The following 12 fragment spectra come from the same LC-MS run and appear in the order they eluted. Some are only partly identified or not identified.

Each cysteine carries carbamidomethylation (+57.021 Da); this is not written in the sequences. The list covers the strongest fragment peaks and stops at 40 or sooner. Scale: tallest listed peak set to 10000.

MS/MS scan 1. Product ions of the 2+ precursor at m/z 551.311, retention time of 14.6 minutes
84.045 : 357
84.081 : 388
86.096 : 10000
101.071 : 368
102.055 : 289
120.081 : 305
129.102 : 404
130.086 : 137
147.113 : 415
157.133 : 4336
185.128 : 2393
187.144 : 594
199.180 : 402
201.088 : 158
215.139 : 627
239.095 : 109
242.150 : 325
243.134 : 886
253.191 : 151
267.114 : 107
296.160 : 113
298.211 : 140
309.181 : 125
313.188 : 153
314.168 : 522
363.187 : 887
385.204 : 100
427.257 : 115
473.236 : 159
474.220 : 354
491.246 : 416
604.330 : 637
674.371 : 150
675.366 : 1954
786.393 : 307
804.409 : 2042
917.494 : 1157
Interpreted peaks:
y1+ +K 147.113
y3+ +SE 363.187
y4+ +Q 491.246
y5+ +L 604.330
y6+ +A 675.366
y7+ +E 804.409
y8+ +I 917.494
b2+ +AL 185.128
b3+ +I 298.211
b4+ +E 427.257
y1-H2O+ 129.102
y1-NH3+ 130.086
y4-H2O+ 473.236
y4-NH3+ 474.220
y7-H2O+ 786.393
a2+ 157.133
internal EA 201.088
internal IE-CO 215.139
internal LQ 242.150
internal IE 243.134
internal IEA-H2O 296.160
internal ALQ 313.188
internal IEA 314.168
immonium E-H2O 84.045
immonium K-NH3 84.081
immonium L/I 86.096
immonium Q 101.071
immonium E 102.055
Suggested sequence: ALIEALQSEK
How sure: 0.99
Mods: none
Elemental formula: C48H84N12O17
Bond coverage: 7 of 9
Neutral mass: 1100.607 Da

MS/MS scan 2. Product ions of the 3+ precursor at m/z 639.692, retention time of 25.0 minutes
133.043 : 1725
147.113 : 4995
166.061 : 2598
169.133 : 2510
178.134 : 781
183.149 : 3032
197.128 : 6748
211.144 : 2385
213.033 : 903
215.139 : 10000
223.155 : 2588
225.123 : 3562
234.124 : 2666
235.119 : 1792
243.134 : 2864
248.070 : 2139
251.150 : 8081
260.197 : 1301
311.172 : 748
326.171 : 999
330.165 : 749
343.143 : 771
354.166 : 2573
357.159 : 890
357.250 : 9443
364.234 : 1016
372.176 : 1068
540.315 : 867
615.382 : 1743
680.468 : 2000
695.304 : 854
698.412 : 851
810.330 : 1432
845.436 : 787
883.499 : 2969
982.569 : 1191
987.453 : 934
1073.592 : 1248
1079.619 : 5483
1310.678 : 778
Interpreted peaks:
y1+ +K 147.113
y2+ +L 260.197
y3+ +P 357.250
y6+ +PLI 680.468
y9+ +YDD 1073.592
b2+ +LH 251.150
b3+ +I 364.234
a2+ 223.155
internal DPL 326.171
Suggested sequence: LHINTHKYDDPLIPLK
How sure: 0.90
Mods: none
Elemental formula: C89H141N23O24
Bond coverage: 7 of 15
Neutral mass: 1916.054 Da

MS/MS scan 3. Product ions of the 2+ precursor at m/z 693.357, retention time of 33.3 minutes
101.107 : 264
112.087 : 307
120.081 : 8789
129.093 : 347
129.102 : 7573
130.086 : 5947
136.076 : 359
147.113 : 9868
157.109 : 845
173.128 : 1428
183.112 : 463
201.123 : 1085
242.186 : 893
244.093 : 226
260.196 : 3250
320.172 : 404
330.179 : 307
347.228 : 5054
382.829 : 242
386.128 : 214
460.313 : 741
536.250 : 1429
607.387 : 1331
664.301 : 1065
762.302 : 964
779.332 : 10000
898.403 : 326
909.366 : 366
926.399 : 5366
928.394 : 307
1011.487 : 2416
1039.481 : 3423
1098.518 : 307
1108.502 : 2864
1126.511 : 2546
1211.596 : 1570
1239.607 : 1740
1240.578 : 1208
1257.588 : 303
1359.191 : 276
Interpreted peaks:
y1+ +K 147.113
y2+ +L 260.196
y3+ +S 347.228
y4+ +I 460.313
y5+ +F 607.387
b2+ +RY 320.172
b4+ +SE 536.250
b5+ +Q 664.301
b6+ +D 779.332
b7+ +F 926.399
b8+ +I 1039.481
b9+ +S 1126.511
b10+ +L 1239.607
y1-H2O+ 129.102
y1-NH3+ 130.086
y2-H2O+ 242.186
y10-H2O+ 1211.596
b6-NH3+ 762.302
b7-NH3+ 909.366
b9-H2O+ 1108.502
a7+ 898.403
a8+ 1011.487
a9+ 1098.518
internal IS-CO 173.128
internal IS-H2O 183.112
internal IS 201.123
internal QD 244.093
immonium K 101.107
immonium R-NH3 112.087
immonium F 120.081
immonium Y 136.076
Suggested sequence: RYSEQDFISLK
How sure: 0.99
Mods: none
Elemental formula: C62H96N16O20
Bond coverage: 8 of 10
Neutral mass: 1384.699 Da

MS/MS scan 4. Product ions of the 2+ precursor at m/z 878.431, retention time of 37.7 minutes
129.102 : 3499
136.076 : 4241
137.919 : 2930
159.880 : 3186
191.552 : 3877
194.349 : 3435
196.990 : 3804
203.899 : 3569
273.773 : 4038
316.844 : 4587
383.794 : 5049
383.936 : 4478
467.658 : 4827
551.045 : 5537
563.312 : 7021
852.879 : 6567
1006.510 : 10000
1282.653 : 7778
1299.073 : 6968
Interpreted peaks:
y5+ 563.312
y9+ 1006.510
y11+ +YI 1282.653
immonium Y 136.076
Suggested sequence: GNNTSYISNEISVTTR
How sure: 0.60
Close rivals: something unlisted - 0.40
Neutral mass: 1754.847 Da

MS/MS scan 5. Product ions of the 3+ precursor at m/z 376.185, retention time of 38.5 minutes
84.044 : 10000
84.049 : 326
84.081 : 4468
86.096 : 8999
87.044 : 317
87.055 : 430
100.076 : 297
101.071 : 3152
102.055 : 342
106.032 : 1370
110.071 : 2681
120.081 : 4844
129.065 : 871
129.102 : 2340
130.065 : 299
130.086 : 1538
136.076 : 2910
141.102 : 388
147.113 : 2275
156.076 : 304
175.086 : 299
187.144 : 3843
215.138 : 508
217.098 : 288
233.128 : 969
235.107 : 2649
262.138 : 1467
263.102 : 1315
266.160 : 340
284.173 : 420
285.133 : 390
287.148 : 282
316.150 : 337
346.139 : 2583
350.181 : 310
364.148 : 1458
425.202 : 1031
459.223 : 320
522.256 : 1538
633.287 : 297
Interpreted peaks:
y1+ +K 147.113
y2+ +D 262.138
y3+ +Y 425.202
y4+ +P 522.256
b2+ +DF 263.102
b3+ +T 364.148
y1-H2O+ 129.102
y1-NH3+ 130.086
y5-NH3+ 633.287
b3-H2O+ 346.139
b4-H2O+ 459.223
a2+ 235.107
internal TL-CO 187.144
internal TL 215.138
immonium Q-NH3 84.044
immonium K-NH3 84.081
immonium L/I 86.096
immonium Q 101.071
immonium F 120.081
immonium Y 136.076
Suggested sequence: DFTLQPYDK
How sure: 0.99
Mods: none
Elemental formula: C52H75N11O17
Bond coverage: 6 of 8
Neutral mass: 1125.533 Da

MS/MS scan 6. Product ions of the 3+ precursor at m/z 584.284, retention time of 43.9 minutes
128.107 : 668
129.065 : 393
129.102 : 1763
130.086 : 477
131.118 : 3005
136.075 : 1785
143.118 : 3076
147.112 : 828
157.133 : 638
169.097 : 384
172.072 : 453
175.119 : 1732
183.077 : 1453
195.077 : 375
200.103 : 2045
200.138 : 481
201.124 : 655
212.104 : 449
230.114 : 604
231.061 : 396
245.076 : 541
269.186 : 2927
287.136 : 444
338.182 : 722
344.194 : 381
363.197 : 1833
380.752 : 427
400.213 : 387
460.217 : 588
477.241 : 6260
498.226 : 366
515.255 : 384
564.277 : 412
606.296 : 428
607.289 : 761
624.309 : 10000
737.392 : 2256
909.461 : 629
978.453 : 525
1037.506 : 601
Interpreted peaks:
y1+ +R 175.119
y3+ +ST 363.197
y4+ +N 477.241
y5+ +F 624.309
y6+ +L 737.392
y9+ +EGN 1037.506
b2+ +AQ 200.103
y4-NH3+ 460.217
y5-H2O+ 606.296
y5-NH3+ 607.289
b2-NH3+ 183.077
internal GN 172.072
internal QT-H2O 212.104
internal QT 230.114
internal DE 245.076
internal TQG 287.136
Suggested sequence: AQTQGLDEGNLFNSTR
How sure: 0.90
Mods: none
Elemental formula: C72H115N23O28
Bond coverage: 7 of 15
Neutral mass: 1749.830 Da

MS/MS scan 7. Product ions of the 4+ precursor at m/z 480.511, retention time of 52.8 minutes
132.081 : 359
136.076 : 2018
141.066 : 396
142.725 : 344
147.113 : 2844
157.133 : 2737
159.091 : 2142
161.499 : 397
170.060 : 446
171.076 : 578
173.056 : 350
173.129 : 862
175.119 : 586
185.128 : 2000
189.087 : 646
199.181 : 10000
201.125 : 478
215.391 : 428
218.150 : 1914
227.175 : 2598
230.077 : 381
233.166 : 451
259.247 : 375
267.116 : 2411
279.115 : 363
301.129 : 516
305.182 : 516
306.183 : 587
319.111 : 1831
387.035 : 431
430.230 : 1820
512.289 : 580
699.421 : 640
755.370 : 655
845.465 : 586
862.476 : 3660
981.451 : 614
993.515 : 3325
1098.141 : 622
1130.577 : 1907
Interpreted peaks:
y1+ +K 147.113
y4+ +PGE 430.230
y6+ +LR 699.421
y7+ +Y 862.476
y8+ +M 993.515
y9+ +H 1130.577
b2+ +LI 227.175
a2+ 199.181
internal LA-CO 157.133
internal LA 185.128
internal YH 301.129
immonium Y 136.076
Suggested sequence: LILANTYHMYLRPGEK
How sure: 0.90
Mods: none
Elemental formula: C88H139N23O23S
Bond coverage: 7 of 15
Taxon: Helicobacter pylori
Neutral mass: 1918.015 Da

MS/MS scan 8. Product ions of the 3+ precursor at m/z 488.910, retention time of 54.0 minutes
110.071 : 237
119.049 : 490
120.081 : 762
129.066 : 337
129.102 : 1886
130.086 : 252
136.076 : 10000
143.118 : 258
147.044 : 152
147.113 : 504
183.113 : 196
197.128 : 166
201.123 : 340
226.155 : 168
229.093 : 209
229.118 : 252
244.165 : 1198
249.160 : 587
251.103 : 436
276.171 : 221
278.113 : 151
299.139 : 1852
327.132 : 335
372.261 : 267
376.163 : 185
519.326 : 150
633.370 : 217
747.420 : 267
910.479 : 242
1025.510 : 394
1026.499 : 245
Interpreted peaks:
y1+ +K 147.113
y2+ +P 244.165
y3+ +K 372.261
y4+ +F 519.326
y5+ +N 633.370
y6+ +N 747.420
y7+ +Y 910.479
y8+ +D 1025.510
b2+ +YY 327.132
y1-H2O+ 129.102
y1-NH3+ 130.086
y2-H2O+ 226.155
a2+ 299.139
internal LD-CO 201.123
internal NN 229.093
internal LD 229.118
internal FK 276.171
internal YN 278.113
internal NNF 376.163
immonium F 120.081
immonium Y 136.076
Suggested sequence: YYLDYNNFKPK
How sure: 0.99
Mods: none
Elemental formula: C71H97N15O19
Bond coverage: 9 of 10
Neutral mass: 1463.708 Da

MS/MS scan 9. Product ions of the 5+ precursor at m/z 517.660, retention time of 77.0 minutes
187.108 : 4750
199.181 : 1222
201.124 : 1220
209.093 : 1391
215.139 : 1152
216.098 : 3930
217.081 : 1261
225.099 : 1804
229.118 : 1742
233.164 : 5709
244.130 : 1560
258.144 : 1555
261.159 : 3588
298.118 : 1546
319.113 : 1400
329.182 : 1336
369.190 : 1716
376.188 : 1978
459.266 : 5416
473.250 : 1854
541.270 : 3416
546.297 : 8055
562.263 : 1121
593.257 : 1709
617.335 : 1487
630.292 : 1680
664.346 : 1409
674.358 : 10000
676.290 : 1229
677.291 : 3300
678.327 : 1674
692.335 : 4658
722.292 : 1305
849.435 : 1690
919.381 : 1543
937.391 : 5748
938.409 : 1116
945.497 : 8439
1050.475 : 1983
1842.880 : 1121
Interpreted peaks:
y4+ 541.270
y5+ +H 678.327
y8+ +PGL 945.497
y8++ 473.250
b2+ +DK 244.130
b5+ +EGY 593.257
b6+ +E 722.292
b8+ +SQ 937.391
b9+ +I 1050.475
y2-H2O+ 258.144
b8-H2O+ 919.381
internal SQI 329.182
internal FLD 376.188
Suggested sequence: DKEGYESQIIFLDTPGLHHQEK
How sure: 0.90
Mods: none
Elemental formula: C115H174N30O38
Bond coverage: 8 of 21
Taxon: Helicobacter pylori
Neutral mass: 2583.264 Da

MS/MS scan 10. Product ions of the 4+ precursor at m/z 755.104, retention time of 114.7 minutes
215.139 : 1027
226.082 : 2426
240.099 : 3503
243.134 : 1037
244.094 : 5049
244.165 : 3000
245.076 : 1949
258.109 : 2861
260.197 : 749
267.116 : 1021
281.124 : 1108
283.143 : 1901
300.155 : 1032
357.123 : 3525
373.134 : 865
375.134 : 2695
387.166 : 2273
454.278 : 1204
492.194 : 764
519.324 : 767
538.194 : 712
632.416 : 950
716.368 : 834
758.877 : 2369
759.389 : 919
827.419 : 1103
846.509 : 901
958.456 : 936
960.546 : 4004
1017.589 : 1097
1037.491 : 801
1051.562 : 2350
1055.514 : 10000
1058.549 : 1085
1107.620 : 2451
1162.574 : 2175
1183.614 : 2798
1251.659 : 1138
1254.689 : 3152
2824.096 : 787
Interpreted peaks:
y2+ +IK 260.197
y4+ +GH 454.278
y7+ +NCV 827.419
y8+ +M 958.456
y9+ +P 1055.514
y10+ +K 1183.614
b2+ +EN 244.094
b3+ +M 375.134
b4+ +Y 538.194
b2-H2O+ 226.082
b3-H2O+ 357.123
internal TI 215.139
internal EQ-H2O 240.099
internal DE 245.076
internal EQ 258.109
internal DEQ 373.134
Suggested sequence: ENMYFTTIDEQEYGIKPMNCVGHIK
How sure: 0.90
Mods: only the fixed ones
Elemental formula: C132H201N33O42S3
Bond coverage: 9 of 24
Taxon: Helicobacter pylori
Neutral mass: 3016.387 Da

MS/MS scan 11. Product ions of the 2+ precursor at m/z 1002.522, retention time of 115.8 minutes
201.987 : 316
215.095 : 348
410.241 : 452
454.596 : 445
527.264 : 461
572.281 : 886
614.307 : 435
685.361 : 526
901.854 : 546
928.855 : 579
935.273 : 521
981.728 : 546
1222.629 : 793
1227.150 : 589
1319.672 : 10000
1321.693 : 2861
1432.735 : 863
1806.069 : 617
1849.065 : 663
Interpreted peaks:
y12+ 1222.629
y13+ +P 1319.672
y14+ +L 1432.735
b6+ 572.281
b7+ +L 685.361
Suggested sequence: ACLGVALPPYGAGAPTYAVR
How sure: 0.60
Close rivals: something unlisted - 0.40
Neutral mass: 2003.029 Da

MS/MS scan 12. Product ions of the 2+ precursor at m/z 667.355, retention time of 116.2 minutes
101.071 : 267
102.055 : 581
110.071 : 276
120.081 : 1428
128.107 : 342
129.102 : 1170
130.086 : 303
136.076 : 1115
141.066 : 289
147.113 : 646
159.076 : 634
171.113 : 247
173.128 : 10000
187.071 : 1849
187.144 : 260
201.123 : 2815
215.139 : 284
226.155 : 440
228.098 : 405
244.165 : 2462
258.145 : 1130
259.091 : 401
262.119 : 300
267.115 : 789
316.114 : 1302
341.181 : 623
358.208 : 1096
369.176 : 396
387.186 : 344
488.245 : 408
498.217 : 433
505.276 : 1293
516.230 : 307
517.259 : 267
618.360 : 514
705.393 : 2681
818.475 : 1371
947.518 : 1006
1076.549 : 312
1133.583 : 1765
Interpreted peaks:
y1+ +K 147.113
y2+ +P 244.165
y3+ +N 358.208
y4+ +F 505.276
y5+ +I 618.360
y6+ +S 705.393
y7+ +I 818.475
y8+ +E 947.518
y10+ +GE 1133.583
b2+ +SL 201.123
b3+ +G 258.145
b4+ +E 387.186
b5+ +E 516.230
y1-H2O+ 129.102
y1-NH3+ 130.086
y2-H2O+ 226.155
y3-NH3+ 341.181
y4-NH3+ 488.245
b4-H2O+ 369.176
b5-H2O+ 498.217
a2+ 173.128
internal GE-CO 159.076
internal LG 171.113
internal GE 187.071
internal EE 259.091
internal FN 262.119
internal GEE 316.114
immonium E 102.055
immonium F 120.081
Suggested sequence: SLGEEISIFNPK
How sure: 0.98
Mods: none
Elemental formula: C60H96N14O20
Bond coverage: 10 of 11
Neutral mass: 1332.695 Da

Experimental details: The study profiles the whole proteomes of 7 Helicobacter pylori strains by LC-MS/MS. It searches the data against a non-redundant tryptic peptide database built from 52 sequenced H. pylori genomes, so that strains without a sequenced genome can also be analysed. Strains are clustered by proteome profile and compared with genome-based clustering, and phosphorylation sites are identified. Recorded for this sample: organism: Helicobacter pylori. Proteins were digested with trypsin.